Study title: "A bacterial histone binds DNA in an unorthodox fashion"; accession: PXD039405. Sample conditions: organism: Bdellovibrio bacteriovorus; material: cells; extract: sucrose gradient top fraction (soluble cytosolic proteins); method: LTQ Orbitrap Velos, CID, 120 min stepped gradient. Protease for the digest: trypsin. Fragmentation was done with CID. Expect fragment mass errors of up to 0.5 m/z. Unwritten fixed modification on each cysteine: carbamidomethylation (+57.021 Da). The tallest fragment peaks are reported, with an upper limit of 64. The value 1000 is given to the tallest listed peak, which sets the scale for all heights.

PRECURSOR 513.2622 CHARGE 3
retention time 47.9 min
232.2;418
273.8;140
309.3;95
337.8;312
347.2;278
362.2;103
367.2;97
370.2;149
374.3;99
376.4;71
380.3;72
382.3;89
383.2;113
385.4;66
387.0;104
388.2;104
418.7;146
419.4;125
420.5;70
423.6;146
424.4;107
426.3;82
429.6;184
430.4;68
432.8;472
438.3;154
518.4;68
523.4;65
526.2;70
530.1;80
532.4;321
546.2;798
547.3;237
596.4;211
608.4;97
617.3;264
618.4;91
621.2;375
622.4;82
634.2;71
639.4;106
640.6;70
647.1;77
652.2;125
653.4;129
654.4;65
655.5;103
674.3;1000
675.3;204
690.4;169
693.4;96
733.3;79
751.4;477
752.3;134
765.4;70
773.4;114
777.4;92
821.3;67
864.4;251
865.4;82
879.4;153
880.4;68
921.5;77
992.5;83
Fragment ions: 232.2 y2, 347.2 y3, 546.2 y5, 273.8 y5^2, 617.3 y6, 309.3 y6^2, 674.3 y7, 337.8 y7^2, 690.4 y14^2, 652.2 b7, 751.4 b8, 376.4 b8^2, 864.4 b9, 432.8 b9^2, 921.5 b10, 992.5 b11, 532.4 b12^2, 596.4 b13^2, 733.3 b8-18, 367.2 b8-18^2, 523.4 b12-18^2, 547.3 y5 isotope, 618.4 y6 isotope, 675.3 y7 isotope, 752.3 b8 isotope, 865.4 b9 isotope
Peptide call: SAVEHGAVLGAAQDGR (99%)
Modifications: none
Molecular formula: C63H104N22O23
Share of listed intensity explained: 62%
Bonds covered: 9 of 15
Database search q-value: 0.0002
Organism: Bdellovibrio bacteriovorus